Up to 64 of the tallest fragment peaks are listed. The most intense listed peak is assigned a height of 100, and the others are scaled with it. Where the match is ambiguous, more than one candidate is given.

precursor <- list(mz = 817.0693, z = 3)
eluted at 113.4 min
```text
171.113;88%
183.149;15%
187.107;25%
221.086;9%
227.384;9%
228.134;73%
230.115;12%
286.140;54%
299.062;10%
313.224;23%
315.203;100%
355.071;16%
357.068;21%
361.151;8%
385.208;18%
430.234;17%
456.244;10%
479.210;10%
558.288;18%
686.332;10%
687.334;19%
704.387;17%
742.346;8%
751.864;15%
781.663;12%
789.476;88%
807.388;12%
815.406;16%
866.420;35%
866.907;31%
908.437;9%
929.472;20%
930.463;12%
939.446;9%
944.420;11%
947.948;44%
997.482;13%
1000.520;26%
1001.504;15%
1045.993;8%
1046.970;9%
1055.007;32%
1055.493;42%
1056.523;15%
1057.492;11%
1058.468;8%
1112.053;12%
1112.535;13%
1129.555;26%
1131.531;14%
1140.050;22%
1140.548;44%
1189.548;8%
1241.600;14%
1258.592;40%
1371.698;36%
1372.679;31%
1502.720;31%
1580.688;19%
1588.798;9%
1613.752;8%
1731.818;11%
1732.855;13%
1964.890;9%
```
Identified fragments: 171.113 b2, 228.134 b3, 230.115 internal TQ, 286.140 internal GLD, 315.203 y3, 385.208 internal VGLD, 430.234 y4, 456.244 b5, 558.288 y5, 686.332 y12²⁺, 687.334 y6, 751.864 y13²⁺, 807.388 y14-NH3²⁺, 866.420 y15²⁺, 929.472 y8, 930.463 b9-NH3, 939.446 y16-NH3²⁺, 947.948 y16²⁺, 997.482 y17²⁺, 1000.520 y9, 1045.993 y18-H2O²⁺, 1055.007 y18²⁺, 1112.535 y10-NH3, 1129.555 y10, 1131.531 y20-NH3²⁺, 1140.050 y20²⁺, 1140.548 y20²⁺ M+1, 1258.592 y11, 1371.698 y12, 1502.720 y13, 1613.752 y14-NH3, 1731.818 y15
Assignment: AVGLDVYTQMLEEANKEQDPAK
Probability correct: 0.99
Molecular formula: C105H169N27O38S
Theoretical neutral mass: 2448.1843 Da
Precursor error: +0.7 ppm
Bonds covered: 16 of 21
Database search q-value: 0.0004
Protein match: Oligopeptide-binding protein AliB (aliB, P0A4G0)
Protein's organism: Streptococcus pneumoniae
Precursor neutral mass: 2448.186 Da
Order taken from the database: A1-V2, T8-Q9, N15-K16, P20-K22

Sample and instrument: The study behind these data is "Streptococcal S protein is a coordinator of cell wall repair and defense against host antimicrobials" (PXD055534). Source organism: Streptococcus pneumoniae D39. Recorded for this sample: strain: D39; material: cell lysate; medium: C+Y medium; time: exponential phase (OD600 0.2); extract: GFP-Trap pull-down. The digest was prepared with trypsin. Measurements were performed with Orbitrap Exploris 480 as the instrument.